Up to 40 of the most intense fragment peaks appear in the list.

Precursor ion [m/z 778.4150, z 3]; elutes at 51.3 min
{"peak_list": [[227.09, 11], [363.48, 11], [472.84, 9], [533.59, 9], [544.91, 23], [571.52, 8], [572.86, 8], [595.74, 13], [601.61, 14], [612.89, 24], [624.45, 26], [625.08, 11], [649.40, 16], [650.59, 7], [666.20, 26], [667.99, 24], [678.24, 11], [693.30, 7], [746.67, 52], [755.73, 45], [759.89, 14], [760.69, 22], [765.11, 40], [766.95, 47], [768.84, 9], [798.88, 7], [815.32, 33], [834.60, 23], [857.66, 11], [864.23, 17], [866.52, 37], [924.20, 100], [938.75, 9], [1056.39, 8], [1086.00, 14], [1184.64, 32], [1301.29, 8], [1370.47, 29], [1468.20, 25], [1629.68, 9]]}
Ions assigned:
472.84,b9++
759.89,y13++ or b14++
815.32,y7 or b8
866.52,b16++
924.20,b17++
1629.68,y14-H2O
Sequence: LTDAATLEEDKLFATLDPLTR
P(correct): 90%
Close rivals: -
PTMs: none | Chemical formula: C103H169N25O36 | Matched intensity: 24% | Bonds covered: 3 of 20 | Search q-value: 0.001 | From protein: GTPase HflX (hflX, A0A2T5IKH8) | Residues: 216-236 | Order not fixed by the main ion series: L1-E9, D10-L16, P18-R21

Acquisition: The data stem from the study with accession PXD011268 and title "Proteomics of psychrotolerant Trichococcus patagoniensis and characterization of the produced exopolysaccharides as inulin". Species: Trichococcus patagoniensis. Conditions of this sample: strain: DSM 18806T; material: cells; treatment: growth at 30 °C; extract: French press lysate, in-gel tryptic digest; fraction: gel slice b. Digestion: trypsin. The fragmentation method was CID, and the measurements were made on LTQ Orbitrap. The fragment scans are low resolution (about ±0.5 m/z).